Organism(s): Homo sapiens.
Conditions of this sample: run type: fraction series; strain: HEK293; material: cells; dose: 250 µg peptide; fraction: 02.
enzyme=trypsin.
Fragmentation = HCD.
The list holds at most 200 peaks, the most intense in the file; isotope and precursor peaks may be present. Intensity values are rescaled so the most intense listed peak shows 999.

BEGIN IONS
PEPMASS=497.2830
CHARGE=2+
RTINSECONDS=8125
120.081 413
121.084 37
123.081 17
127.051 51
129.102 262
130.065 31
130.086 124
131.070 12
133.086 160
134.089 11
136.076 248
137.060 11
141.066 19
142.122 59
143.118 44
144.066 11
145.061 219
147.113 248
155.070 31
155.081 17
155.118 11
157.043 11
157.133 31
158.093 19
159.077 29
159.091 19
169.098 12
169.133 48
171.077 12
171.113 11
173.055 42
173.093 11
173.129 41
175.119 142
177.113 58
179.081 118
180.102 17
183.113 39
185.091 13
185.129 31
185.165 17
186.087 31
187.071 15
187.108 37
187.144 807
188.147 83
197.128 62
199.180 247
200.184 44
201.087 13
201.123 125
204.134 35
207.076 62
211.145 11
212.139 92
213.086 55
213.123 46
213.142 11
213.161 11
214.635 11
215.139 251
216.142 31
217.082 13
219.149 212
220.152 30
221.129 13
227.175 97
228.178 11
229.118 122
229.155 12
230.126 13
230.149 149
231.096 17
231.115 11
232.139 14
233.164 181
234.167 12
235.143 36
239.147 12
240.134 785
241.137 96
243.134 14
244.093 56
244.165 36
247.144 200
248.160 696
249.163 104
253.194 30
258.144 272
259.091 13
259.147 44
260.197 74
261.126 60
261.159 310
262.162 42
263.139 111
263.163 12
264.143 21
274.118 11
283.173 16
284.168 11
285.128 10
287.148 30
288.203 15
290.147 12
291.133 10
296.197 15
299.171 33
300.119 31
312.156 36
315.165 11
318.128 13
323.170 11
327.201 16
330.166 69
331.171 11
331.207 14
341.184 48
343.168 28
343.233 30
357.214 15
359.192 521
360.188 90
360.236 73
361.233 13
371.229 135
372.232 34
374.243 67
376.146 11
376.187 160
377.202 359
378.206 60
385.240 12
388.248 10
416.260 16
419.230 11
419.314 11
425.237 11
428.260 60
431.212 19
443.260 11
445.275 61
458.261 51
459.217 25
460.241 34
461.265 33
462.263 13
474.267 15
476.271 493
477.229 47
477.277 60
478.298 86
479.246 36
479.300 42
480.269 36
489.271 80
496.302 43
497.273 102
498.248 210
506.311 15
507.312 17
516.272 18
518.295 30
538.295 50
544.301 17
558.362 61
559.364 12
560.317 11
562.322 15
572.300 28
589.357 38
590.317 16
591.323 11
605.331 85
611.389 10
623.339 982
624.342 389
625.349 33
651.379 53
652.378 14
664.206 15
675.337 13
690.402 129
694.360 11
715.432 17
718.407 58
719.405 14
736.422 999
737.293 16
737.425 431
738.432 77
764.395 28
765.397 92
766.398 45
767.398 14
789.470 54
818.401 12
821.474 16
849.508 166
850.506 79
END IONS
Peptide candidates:
1. [Carbamyl]-TIIFVETK | 99%
Mods: carbamylation on the N-terminus; Formula: C46H76N10O14; Calculated monoisotopic mass: 992.5542 Da; Mass error: -2.8 ppm; Protein: Probable ATP-dependent RNA helicase DDX17 (DDX17, Q92841); Position in protein: 421-428; Measured neutral mass: 992.551 Da
Peak assignments: F immonium = 120.08, F immonium+i = 121.08, y1-H2O = 129.10, y1-NH3 = 130.09, b1 = 145.06, y1 = 147.11, II-CO internal = 199.18, II-CO internal+i = 200.18, VE-CO internal = 201.12, ET-H2O internal = 213.09, FV-CO internal = 219.15, FV-CO internal+i = 220.15, II internal = 227.18, II internal+i = 228.18, VE internal = 229.12, y4-NH3²⁺ = 230.13, a2 = 230.15, ET internal = 231.10, IF-CO internal = 233.16, IF-CO internal+i = 234.17, b2-H2O = 240.13, b2-H2O+i = 241.14, FV internal = 247.14, y2 = 248.16, y2+i = 249.16, b2 = 258.14, b2+i = 259.15, IF internal = 261.16, IF internal+i = 262.16, IF internal+2i = 263.16, VET-H2O internal = 312.16, VET internal = 330.17, VET internal+i = 331.17, a3 = 343.23, y3-H2O = 359.19, b3 = 371.23, b3+i = 372.23, IIF internal = 374.24, FVE internal = 376.19, y3 = 377.20, y3+i = 378.21, y4-H2O = 458.26, y4 = 476.27, y4+i = 477.28, IFVE internal = 489.27, b4 = 518.30, y5-H2O = 605.33, y5 = 623.34, y5+i = 624.34, y5+2i = 625.35, y6-H2O = 718.41, y6-H2O+i = 719.41, y6 = 736.42, y6+i = 737.43, y6+2i = 738.43, y7 = 849.51, y7+i = 850.51